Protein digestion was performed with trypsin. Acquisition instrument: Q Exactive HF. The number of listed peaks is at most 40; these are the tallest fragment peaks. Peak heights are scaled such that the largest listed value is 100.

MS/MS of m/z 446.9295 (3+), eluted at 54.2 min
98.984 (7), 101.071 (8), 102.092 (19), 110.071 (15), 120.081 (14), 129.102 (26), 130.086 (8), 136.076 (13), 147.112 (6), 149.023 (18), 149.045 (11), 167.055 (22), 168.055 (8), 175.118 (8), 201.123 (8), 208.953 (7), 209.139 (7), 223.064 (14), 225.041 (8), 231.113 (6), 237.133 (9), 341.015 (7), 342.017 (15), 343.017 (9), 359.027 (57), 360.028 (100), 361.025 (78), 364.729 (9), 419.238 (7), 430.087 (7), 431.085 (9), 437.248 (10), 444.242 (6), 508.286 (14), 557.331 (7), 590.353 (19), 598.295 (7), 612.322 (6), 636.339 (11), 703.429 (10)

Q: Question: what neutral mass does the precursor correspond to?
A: The neutral mass is 1337.767 Da, from (m/z − 1.00728) × 3.

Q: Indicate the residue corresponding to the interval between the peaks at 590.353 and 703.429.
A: Here the gap is 113.076, a match for leucine or isoleucine (L/I) with its residue mass of 113.084.

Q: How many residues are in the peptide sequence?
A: It contains 12 residues.

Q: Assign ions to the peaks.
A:
147.112: y1 +K
590.353: y5
703.429: y6 +L
237.133: b2 +HV
437.248: b4 +SI
508.286: b5 +A
636.339: b6 +Q
129.102: y1-H2O
130.086: y1-NH3
419.238: b4-H2O
209.139: a2
101.071: imm(Q)
110.071: imm(H)

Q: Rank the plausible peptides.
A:
  HVSIAQLSDKLK: firm

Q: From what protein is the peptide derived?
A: Aminotransferase (BATR1942_09045, A0ABM5LXR9), residues 215 to 226.

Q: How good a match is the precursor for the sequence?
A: theoretical_mz=446.9295; error=0.0 ppm.